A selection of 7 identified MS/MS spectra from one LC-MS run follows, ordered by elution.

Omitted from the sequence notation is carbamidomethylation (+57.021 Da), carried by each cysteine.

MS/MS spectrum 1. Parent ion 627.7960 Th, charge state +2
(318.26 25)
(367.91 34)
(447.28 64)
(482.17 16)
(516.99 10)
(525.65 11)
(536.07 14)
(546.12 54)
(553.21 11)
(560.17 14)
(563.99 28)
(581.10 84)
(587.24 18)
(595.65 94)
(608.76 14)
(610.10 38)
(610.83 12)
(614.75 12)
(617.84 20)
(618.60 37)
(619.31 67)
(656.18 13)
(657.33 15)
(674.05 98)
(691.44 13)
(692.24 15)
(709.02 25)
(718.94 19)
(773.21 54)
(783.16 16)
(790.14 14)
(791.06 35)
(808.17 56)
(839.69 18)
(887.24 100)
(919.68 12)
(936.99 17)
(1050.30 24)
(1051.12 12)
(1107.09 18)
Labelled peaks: 447.28: y(4), 546.12: y(5), 674.05: y(6), 773.21: y(7), 887.24: y(8), 1050.30: y(9), 525.65: y(9)++, 367.91: b(3), 482.17: b(4), 581.10: b(5), 709.02: b(6), 808.17: b(7), 656.18: y(6)-H2O, 563.99: b(5)-NH3, 790.14: b(7)-H2O, 618.60: parent-H2O++
Top hit: M(ox)GYNVQVENGK (secure, 99%)
Modifications: oxidation on M1
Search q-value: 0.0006

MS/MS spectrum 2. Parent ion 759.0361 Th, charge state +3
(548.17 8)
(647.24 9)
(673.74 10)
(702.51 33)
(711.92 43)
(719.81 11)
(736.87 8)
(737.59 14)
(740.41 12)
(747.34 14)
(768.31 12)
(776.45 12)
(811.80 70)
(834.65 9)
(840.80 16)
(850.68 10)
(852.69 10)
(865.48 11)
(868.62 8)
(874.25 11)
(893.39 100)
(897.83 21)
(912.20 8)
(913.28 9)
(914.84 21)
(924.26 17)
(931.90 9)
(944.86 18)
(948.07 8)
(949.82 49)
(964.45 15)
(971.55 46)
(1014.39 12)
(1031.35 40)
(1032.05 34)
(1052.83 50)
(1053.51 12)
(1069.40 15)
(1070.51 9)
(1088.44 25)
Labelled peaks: 737.59: y(6), 711.92: y(11)++, 768.31: y(12)++, 811.80: y(13)++, 893.39: y(14)++, 949.82: y(15)++, 1031.35: y(16)++, 1088.44: y(17)++, 740.41: b(6), 834.65: b(13)++
Top hit: VNYLYSIPM(ox)DYYEKYAAR (probable, 90%)
Modifications: oxidation on M9
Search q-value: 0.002

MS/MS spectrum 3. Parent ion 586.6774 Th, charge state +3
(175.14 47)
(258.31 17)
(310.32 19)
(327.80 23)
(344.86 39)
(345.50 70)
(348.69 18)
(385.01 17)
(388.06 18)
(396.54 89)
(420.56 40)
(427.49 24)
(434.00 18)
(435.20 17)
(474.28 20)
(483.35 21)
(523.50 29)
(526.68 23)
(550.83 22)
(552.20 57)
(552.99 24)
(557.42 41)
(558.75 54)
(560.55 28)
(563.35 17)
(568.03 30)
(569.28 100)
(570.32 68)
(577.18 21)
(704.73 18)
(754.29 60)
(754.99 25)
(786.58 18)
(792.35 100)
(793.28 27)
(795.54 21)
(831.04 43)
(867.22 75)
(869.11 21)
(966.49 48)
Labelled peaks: 792.35: y(8), 396.54: y(8)++, 867.22: b(8), 434.00: b(8)++, 966.49: b(9), 523.50: b(10)-H2O++, 560.55: y(11)++ or b(11)++, 754.29: b(7) or y(15)++, 793.28: y(8) iso1
Top hit: HIFAIGDIVPGVALAHK (probable, 90%)
Modifications: none
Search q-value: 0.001

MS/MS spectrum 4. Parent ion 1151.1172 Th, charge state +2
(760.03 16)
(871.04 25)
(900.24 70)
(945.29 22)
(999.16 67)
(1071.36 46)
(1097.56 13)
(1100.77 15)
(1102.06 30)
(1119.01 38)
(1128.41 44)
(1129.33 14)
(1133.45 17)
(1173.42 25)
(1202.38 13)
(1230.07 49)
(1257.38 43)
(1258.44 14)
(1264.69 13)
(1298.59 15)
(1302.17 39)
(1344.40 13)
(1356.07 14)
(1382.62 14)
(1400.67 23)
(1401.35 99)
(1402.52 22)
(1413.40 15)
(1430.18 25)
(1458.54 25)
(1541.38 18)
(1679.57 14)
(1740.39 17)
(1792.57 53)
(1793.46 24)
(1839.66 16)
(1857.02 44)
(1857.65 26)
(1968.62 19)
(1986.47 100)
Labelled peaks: 900.24: y(9), 999.16: y(10), 1128.41: y(11), 1298.59: y(13), 1413.40: y(14), 1541.38: y(15), 760.03: b(7), 1173.42: b(11), 1302.17: b(12), 1401.35: b(13), 1458.54: b(14), 1857.65: b(18), 871.04: b(8)-NH3, 1839.66: b(18)-H2O, 1968.62: b(19)-H2O, 1129.33: y(11) iso1, 1402.52: b(13) iso1
Top hit: SAFVIELQDGLEVGNSVVEPAK (probable, 90%)
Modifications: none
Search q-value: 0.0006

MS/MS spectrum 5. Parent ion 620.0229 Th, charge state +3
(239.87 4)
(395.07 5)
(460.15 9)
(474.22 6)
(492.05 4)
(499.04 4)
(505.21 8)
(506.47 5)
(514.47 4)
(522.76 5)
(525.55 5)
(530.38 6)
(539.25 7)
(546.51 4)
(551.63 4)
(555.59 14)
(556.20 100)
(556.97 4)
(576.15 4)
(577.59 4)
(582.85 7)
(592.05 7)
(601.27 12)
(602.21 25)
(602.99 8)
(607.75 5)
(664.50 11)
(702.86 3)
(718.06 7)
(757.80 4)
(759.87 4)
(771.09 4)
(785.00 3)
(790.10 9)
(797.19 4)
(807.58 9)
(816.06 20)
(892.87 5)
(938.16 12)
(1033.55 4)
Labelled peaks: 530.38: y(4), 1033.55: y(8), 759.87: y(13)++
Top hit: IILPDATTLLNYQLNR (probable, 90%)
Modifications: none
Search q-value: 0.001

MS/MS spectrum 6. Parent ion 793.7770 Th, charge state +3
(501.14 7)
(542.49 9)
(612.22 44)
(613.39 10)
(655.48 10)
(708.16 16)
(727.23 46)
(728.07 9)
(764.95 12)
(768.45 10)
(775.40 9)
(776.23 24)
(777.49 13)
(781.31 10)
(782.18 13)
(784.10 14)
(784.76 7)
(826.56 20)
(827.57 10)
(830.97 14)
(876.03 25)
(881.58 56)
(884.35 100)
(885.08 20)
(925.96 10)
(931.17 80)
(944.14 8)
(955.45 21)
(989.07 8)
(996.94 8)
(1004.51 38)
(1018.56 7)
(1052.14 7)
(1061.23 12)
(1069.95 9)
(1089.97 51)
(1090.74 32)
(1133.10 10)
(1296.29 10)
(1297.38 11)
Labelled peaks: 612.22: y(5), 727.23: y(6), 826.56: y(7), 542.49: y(9)++, 655.48: y(11)++, 781.31: y(13)++, 830.97: y(14)++, 881.58: y(15)++, 931.17: y(16)++, 1004.51: y(17)++, 708.16: y(18)+++, 1089.97: y(19)++, 764.95: y(20)+++, 777.49: b(14)++, 884.35: b(16)++, 996.94: b(18)++, 501.14: b(5)-H2O, 768.45: b(14)-H2O++, 955.45: y(8) or b(9), 613.39: y(5) iso1, 728.07: y(6) iso1, 827.57: y(7) iso1
Top hit: SLGNFVTVHDILKEVDPQVLR (secure, 99%)
Modifications: none
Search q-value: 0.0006

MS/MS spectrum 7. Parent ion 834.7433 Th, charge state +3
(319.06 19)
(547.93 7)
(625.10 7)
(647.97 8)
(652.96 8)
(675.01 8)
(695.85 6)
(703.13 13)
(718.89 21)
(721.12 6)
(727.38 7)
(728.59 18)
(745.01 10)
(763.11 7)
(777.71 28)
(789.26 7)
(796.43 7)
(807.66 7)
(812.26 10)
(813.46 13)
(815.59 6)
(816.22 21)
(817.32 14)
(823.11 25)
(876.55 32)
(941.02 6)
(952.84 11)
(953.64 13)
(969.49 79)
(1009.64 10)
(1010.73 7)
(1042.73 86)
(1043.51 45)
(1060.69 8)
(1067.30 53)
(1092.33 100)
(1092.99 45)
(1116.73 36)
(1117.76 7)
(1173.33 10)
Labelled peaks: 727.38: y(12)++, 812.26: y(14)++, 876.55: y(16)++, 941.02: y(17)++, 969.49: y(18)++, 1092.33: y(20)++, 777.71: y(21)+++, 319.06: b(3)
Top hit: NGFVM(ox)GEGAGILMLENLDHALER (probable, 90%)
Modifications: oxidation on M5
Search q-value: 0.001

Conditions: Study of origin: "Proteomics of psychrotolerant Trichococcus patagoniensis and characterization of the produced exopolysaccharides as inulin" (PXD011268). Sample organism: Trichococcus patagoniensis. Experimental condition: strain: DSM 18806T; material: cells; treatment: growth at 0 °C; extract: French press lysate, in-gel tryptic digest; fraction: gel slice c. Proteins were proteolysed with trypsin. How were the spectra acquired? On LTQ Orbitrap, using CID. Expect fragment mass errors of up to 0.5 m/z.